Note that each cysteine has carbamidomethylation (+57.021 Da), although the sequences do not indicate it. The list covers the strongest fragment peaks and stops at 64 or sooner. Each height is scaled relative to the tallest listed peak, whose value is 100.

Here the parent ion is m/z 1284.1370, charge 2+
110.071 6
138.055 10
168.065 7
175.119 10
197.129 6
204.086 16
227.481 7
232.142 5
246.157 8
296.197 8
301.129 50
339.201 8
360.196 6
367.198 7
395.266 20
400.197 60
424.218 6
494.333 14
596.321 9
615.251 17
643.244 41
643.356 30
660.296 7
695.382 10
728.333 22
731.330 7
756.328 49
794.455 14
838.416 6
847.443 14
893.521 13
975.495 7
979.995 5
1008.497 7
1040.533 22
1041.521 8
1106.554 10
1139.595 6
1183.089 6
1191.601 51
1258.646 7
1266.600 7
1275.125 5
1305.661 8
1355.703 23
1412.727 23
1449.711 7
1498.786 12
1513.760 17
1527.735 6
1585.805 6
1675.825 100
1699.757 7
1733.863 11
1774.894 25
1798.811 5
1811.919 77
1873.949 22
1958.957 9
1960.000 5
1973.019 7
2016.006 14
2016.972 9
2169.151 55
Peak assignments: 1811.919 is y17; 756.328 is b6; 643.244 is b5; 1040.533 is y10; 728.333 is a6; 395.266 is internal VVPV; 615.251 is a5; 1498.786 is y14; 175.119 is y1; 296.197 is internal VVP; 246.157 is y2; 660.296 is y6; 731.330 is y7; 1139.595 is y11; 1585.805 is y15; 110.071 is imm. H; 1275.125 is precursor-H2O^2
Hits:
  FNDEHIPESPYVVPVIAPSDDAR: highly likely, 90%
Elemental formula: C115H171N29O38 | Cleavages seen: 10 of 22 | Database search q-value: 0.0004 | Protein: Filamin B (FLNB, E1BKX7) | Location: 2297-2319 | Species: Bos taurus | Order not shown by the fragments: F1-H5, P7-E8, P10-V12, P14-I16, P18-D21

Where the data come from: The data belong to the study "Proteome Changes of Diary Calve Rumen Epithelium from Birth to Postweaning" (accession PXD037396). The sample was obtained from Bos taurus. Recorded for this sample: strain: Holstein; material: rumen epithelium. Digestion protease: trypsin. Instrument: Q Exactive HF, HCD.